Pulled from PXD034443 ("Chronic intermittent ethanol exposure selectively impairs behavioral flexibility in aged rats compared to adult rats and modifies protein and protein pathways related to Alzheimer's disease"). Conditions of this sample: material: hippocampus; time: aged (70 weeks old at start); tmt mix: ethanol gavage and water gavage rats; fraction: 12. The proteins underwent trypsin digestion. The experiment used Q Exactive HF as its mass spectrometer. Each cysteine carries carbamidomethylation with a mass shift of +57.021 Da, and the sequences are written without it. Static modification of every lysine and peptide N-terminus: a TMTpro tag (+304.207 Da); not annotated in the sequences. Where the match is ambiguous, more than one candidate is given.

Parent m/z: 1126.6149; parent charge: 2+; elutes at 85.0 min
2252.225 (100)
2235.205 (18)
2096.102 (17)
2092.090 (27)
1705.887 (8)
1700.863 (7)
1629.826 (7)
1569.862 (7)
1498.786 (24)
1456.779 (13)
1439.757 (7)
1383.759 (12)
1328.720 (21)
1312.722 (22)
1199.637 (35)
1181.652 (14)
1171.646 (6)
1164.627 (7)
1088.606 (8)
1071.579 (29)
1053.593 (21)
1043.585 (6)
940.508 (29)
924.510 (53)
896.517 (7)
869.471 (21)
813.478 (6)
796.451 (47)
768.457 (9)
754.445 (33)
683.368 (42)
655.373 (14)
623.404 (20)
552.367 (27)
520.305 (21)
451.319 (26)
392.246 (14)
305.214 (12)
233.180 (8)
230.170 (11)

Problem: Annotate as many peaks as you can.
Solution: 451.319 (y1+ +K); 552.367 (y2+ +T); 623.404 (y3+ +A); 754.445 (y4+ +M); 869.471 (y5+ +D); 940.508 (y6+ +A); 1053.593 (y7+ +L); 1181.652 (y8+ +Q); 1328.720 (y9+ +F); 1456.779 (y10+ +Q); 1569.862 (y11+ +L); 392.246 (b1+ +S); 520.305 (b2+ +Q); 683.368 (b3+ +Y); 796.451 (b4+ +L); 924.510 (b5+ +Q); 1071.579 (b6+ +F); 1199.637 (b7+ +Q); 1312.722 (b8+ +L); 1383.759 (b9+ +A); 1498.786 (b10+ +D); 1629.826 (b11+ +M); 1700.863 (b12+ +A); 1164.627 (y8-NH3+); 1439.757 (y10-NH3+); 655.373 (a3+); 768.457 (a4+); 896.517 (a5+); 1043.585 (a6+); 1171.646 (a7+); 2252.225 (precursor+); 305.214 (cleaved tag)

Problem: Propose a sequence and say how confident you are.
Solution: {"SQYLQFQLADMATK": "99%"}